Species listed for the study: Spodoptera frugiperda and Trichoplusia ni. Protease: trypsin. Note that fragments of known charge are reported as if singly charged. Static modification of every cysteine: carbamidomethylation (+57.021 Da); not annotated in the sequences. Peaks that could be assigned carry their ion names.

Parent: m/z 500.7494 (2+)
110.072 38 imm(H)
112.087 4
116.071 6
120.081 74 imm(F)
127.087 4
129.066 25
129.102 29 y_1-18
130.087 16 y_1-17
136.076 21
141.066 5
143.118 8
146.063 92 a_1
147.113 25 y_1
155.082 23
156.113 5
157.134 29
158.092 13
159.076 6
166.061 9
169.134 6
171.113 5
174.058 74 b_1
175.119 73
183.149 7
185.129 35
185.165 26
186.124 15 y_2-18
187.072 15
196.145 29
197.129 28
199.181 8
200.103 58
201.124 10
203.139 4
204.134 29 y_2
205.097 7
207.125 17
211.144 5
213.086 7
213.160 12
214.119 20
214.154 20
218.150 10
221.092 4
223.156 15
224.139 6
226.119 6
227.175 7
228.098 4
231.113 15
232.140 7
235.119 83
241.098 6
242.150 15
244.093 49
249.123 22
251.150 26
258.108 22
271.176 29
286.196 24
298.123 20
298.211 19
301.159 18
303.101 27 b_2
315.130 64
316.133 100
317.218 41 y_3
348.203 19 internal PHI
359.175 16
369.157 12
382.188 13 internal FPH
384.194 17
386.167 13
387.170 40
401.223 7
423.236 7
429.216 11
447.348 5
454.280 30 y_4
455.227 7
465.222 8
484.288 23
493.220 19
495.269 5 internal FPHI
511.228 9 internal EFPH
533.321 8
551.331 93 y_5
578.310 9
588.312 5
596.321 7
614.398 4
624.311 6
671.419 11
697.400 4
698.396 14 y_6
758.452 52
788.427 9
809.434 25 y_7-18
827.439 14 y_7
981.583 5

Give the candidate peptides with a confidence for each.
  [+42.0106]-MEFPHIGK (prob. 0.99)

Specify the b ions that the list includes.
b1 and b2.

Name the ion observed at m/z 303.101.
It is b_2 at m/z 303.101: the first 2 residues (ME), charge 1+.

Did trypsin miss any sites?
None were missed.

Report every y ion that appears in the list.
y1, y2, y3, y4, y5, y6 and y7.